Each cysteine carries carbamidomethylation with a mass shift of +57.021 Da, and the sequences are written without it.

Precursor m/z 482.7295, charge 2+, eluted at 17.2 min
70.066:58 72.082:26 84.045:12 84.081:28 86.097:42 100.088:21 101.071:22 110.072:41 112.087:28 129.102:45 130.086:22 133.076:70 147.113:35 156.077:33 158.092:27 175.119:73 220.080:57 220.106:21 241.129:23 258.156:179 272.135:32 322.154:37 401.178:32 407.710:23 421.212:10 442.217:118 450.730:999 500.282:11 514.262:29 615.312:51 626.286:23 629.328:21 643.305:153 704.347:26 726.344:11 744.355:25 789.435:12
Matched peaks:
175.119,y_1
322.154,y_2
272.135,b_2
401.178,b_3
514.262,b_4
643.305,b_5
158.092,y_1-NH3
258.156,y_2-CH4SO
500.282,y_4-CH4SO
629.328,y_5-CH4SO
744.355,y_6-CH4SO
726.344,b_6-CH4SO
615.312,a_5
450.730,prec-CH4SO++
84.045,immonium E-H2O
86.097,immonium L/I
112.087,immonium R-NH3
Interpretation: RDEIEM(+15.99)R
Confidence: 99%
Intensity explained: 71%; Bonds covered: 5 of 6; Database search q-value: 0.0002; Source protein: NADH dehydrogenase [ubiquinone] 1 alpha subcomplex subunit 13 (ND-B16.6, Q9W402); Residues: 63-69; Order not fixed by the main ion series: R1-D2

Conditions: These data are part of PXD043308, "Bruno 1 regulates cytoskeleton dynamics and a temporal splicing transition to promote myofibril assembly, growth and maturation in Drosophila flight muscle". Source organism: Drosophila melanogaster. Recorded for this sample: material: flight muscle. Protease: trypsin. Fragmentation by HCD; spectra measured on Q Exactive HF.